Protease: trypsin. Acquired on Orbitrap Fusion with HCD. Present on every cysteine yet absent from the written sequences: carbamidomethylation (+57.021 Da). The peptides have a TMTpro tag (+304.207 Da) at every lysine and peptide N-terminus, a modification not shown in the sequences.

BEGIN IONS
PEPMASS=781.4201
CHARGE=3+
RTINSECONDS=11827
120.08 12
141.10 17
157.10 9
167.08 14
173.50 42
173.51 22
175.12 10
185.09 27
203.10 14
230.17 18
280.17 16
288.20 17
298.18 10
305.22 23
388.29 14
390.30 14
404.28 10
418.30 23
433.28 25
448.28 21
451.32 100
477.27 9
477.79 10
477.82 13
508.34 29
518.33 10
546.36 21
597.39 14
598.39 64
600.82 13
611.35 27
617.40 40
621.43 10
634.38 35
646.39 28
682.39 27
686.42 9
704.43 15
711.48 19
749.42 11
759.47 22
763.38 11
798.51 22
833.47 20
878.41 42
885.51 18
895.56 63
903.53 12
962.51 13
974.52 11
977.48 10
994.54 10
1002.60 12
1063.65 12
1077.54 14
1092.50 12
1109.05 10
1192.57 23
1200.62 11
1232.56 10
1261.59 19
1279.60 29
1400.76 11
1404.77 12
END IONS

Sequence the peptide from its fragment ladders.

Precursor record: m/z 781.4201 | charge 3+ | neutral mass 2341.238 Da.

We read the y series from the C-terminus, starting from water plus a proton (19.018):
y1 451.32: +432.30 = K(+304.21)
y2 598.39: +147.07 = F
y3 711.48: +113.09 = L/I
y4 798.51: +87.03 = S
y5 895.56: +97.05 = P
y7 1063.65: +168.09 = perhaps A + P (order unknown)
From: last y ion; to: whole peptide (MH+); difference: 1278.60 = a gap of unknown composition

b series | from N-terminus | start H+ (1.007):
b1 433.28: +432.27 = Q with the terminal +304.21
b2 546.36: +113.08 = L/I
b3 617.40: +71.04 = A
b4 704.43: +87.03 = S
b5 833.47: +129.04 = E
b6 962.51: +129.04 = E
b7 1077.54: +115.03 = D
b8 1192.57: +115.03 = D
b9 1279.60: +87.03 = S

Reading, N- to C-terminus: QLASEEDDS<gap 168.09>PSLFK (unresolved stretches are given as masses). Any L could be I.

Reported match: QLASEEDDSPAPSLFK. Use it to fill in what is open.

PA accounts for the 168.09 gap (calc. 168.090).
Total: 2341.230 Da calculated, 2341.238 Da from the precursor.

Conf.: 0.99
Ion assignments: immonium F = 120.08, internal SP-28 = 157.10, internal SP-18 = 167.08, internal SP = 185.09, internal PSL-18 = 280.17, internal PSL = 298.18, tag ion = 305.22, b1 = 433.28, y5^2 = 448.28, y1 = 451.32, b2 = 546.36, y2 = 598.39, b3 = 617.40, b4-18 = 686.42, b4 = 704.43, y3 = 711.48, y4 = 798.51, b5 = 833.47, y5 = 895.56, b6 = 962.51, y7 = 1063.65, b7 = 1077.54, b8 = 1192.57, b9-18 = 1261.59, b9 = 1279.60